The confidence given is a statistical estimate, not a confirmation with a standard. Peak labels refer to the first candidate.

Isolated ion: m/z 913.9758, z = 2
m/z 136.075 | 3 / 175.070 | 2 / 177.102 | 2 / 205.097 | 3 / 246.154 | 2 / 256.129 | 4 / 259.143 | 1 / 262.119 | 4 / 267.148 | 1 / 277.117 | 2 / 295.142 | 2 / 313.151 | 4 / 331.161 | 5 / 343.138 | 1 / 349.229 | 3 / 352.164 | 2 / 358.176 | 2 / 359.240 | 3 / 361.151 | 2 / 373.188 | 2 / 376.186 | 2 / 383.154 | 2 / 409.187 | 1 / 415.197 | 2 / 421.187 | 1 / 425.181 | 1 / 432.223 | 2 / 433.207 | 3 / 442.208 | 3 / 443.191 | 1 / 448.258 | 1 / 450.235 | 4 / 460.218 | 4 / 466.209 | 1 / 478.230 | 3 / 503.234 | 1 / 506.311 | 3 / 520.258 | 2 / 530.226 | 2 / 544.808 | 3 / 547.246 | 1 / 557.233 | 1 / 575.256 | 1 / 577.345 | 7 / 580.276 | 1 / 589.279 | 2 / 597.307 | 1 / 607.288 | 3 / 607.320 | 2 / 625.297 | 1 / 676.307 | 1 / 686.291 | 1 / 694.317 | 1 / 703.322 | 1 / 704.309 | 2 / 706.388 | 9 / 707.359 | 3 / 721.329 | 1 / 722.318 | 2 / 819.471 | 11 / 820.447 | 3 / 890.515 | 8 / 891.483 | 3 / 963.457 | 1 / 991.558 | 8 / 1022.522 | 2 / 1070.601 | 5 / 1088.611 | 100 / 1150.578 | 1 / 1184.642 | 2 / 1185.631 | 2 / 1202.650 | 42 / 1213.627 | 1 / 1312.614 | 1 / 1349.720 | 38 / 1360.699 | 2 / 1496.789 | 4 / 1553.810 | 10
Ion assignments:
175.070,b2
177.102,int GF-CO
205.097,int GF
246.154,y2
256.129,b3-H2O
262.119,int FN
267.148,int FF-CO
295.142,int FF
313.151,b4-H2O
331.161,b4
352.164,int GFF
359.240,y3
409.187,int FFN
450.235,a5
460.218,b5-H2O
466.209,int GFFN
478.230,b5
506.311,y4
544.808,y10^2
577.345,y5
597.307,a6
607.288,b6-H2O
625.297,b6
706.388,y6
721.329,b7-H2O
722.318,b7-NH3
819.471,y7
890.515,y8
991.558,y9
1070.601,y10-H2O
1088.611,y10
1184.642,y11-H2O
1185.631,y11-NH3
1202.650,y11
1349.720,y12
1496.789,y13
1553.810,y14
Suggested sequence: SSVGFFNPTAIEAFLAR
Confidence: 99%
Mods: none; Formula: C85H127N21O24; Theoretical neutral mass: 1825.9363 Da; Precursor error: +0.4 ppm; Explained intensity: 81%; Bond coverage: 14 of 16; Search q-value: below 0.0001; Protein match: AMP-dependent synthetase/ligase domain-containing protein (SMACR_06058, A0A8S8ZJX8); Residues: 555-571; Stretches of unproven order: A16-R17

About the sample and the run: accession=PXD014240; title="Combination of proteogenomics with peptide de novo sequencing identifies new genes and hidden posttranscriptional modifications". Species sampled: Sordaria macrospora. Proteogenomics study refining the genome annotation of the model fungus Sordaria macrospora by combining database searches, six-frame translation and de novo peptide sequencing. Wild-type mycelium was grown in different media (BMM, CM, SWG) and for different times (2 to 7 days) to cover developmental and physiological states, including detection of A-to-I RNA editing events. Sample conditions: strain: R19027 (wild type); genotype: wild type; genome: PRJNA391581; material: mycelium; time: 7 days; medium: BMM liquid medium; method: trypsin digestion, pH 8. Proteolysis was carried out with trypsin.